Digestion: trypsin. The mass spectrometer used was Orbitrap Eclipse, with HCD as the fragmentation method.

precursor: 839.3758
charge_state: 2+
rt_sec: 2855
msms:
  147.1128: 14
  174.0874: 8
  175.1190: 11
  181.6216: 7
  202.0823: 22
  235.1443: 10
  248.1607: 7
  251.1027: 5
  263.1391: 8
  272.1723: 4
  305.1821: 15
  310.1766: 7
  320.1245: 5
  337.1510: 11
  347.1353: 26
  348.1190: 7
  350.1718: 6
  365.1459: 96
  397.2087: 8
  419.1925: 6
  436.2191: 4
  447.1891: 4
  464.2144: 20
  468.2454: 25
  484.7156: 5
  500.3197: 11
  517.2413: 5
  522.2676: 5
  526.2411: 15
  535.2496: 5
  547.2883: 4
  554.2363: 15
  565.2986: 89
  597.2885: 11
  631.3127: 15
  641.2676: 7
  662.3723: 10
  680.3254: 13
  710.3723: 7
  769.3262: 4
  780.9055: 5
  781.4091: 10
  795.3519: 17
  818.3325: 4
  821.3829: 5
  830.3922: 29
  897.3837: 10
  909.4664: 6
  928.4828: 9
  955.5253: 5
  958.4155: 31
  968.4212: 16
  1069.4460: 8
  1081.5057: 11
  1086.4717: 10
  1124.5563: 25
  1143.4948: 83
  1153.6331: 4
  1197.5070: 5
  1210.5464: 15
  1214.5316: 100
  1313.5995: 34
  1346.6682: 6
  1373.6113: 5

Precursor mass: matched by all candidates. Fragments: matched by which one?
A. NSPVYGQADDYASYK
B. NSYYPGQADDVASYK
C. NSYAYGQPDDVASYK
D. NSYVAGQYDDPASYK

Chosen: D (NSYVAGQYDDPASYK). Tally of matched b and y ions: 6 for A, 7 for B, 7 for C and 16 for D.

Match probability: 99%
Peaks accounted for: 147.1128 y1; 174.0874 a2; 202.0823 b2; 235.1443 int YV-CO; 251.1027 int SY; 263.1391 int YV; 310.1766 y2; 337.1510 a3; 347.1353 b3-H2O; 348.1190 b3-NH3; 350.1718 int SYV; 365.1459 b3; 397.2087 y3; 419.1925 int PASY; 436.2191 a4; 447.1891 b4-NH3; 464.2144 b4; 468.2454 y4; 517.2413 b5-H2O; 535.2496 b5; 547.2883 y5-H2O; 565.2986 y5; 680.3254 y6; 795.3519 y7; 958.4155 y8; 1069.4460 y9-NH3; 1086.4717 y9; 1143.4948 y10; 1197.5070 y11-NH3; 1214.5316 y11; 1313.5995 y12